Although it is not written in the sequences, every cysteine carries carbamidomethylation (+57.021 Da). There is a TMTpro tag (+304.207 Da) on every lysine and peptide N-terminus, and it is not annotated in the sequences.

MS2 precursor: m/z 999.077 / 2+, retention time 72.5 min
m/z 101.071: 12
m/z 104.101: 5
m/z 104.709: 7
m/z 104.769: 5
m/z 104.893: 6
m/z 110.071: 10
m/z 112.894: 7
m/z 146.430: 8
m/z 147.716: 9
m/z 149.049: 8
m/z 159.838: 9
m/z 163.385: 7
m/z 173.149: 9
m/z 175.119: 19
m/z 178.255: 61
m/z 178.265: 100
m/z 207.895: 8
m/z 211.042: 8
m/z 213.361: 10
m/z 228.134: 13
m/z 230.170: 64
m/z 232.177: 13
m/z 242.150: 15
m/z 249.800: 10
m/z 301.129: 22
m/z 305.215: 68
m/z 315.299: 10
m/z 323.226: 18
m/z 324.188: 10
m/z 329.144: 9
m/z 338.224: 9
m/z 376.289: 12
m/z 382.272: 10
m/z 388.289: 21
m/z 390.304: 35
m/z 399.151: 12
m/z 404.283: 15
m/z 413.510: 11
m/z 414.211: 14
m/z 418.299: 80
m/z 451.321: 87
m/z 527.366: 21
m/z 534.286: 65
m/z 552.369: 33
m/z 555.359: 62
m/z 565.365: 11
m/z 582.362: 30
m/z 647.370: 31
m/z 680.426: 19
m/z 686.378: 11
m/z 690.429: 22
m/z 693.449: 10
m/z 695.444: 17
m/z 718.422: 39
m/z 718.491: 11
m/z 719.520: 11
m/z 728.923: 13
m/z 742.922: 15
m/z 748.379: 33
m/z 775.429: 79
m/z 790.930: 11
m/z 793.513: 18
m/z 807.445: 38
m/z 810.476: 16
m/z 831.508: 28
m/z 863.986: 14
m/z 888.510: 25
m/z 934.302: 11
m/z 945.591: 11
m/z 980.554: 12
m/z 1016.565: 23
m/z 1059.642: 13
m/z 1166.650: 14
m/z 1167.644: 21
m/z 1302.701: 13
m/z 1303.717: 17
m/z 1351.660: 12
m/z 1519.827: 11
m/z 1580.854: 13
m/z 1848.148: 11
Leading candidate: IHYLLNEDIMK
Match confidence: 0.99
Next best: none found
Modifications: only the fixed ones
Elemental formula: C79[13C]14H151N17[15N]4O24S
Bond coverage: 8 of 10
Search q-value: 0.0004
Fragment matches: 110.071 imm(H), 305.215 cleaved tag, 390.304 a1, 414.211 int(HYL), 418.299 b1, 451.321 y1, 527.366 a2, 555.359 b2, 582.362 y2, 690.429 a3, 695.444 y3, 718.422 b3, 810.476 y4, 831.508 b4, 1166.650 y7, 1302.701 b8

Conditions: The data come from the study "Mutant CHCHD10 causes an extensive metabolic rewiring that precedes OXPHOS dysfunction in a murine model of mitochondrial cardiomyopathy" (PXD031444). Species sampled: Mus musculus. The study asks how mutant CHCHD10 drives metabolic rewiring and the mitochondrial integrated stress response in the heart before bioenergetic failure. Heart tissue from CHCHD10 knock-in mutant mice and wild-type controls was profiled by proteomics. Recorded for this sample: material: heart. Protease for the digest: trypsin. Measured on Orbitrap Fusion Lumos (HCD).